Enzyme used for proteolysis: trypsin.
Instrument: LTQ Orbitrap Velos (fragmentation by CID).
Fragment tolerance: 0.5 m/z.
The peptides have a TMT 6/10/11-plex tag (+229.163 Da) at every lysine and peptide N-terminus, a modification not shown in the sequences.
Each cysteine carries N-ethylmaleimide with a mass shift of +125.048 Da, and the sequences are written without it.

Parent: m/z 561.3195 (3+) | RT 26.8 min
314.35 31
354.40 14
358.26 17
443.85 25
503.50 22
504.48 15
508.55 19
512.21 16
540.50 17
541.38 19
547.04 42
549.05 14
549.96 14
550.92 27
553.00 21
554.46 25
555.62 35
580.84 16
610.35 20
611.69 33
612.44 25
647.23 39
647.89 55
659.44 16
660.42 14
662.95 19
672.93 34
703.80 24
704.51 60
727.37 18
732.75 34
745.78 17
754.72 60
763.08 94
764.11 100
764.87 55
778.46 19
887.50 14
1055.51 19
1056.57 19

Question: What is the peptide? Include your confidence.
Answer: {"QLRPACAQALTR": 0.99}

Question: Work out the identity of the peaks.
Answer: 314.35 [b(3)++], 358.26 [b(1)], 503.50 [b(6)-H2O++], 512.21 [b(6)++], 555.62 [precursor-H2O+++], 610.35 [b(3)-NH3], 611.69 [b(8)++], 647.23 [b(9)++], 659.44 [y(6)], 662.95 [y(11)++], 703.80 [b(10)++], 754.72 [b(11)++], 778.46 [b(5)-NH3], 887.50 [y(7)], 1055.51 [y(9)]

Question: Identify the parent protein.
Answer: Mitochondrial Rho GTPase 2 (Rhot2, Q8JZN7), residues 180 to 191.

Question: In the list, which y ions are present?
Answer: y6, y7, y9 and y11.

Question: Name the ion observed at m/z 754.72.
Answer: m/z 754.72, ion b(11)++, the first 11 residues (QLRPACAQALT), charge 2+.

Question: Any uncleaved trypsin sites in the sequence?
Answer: There are none.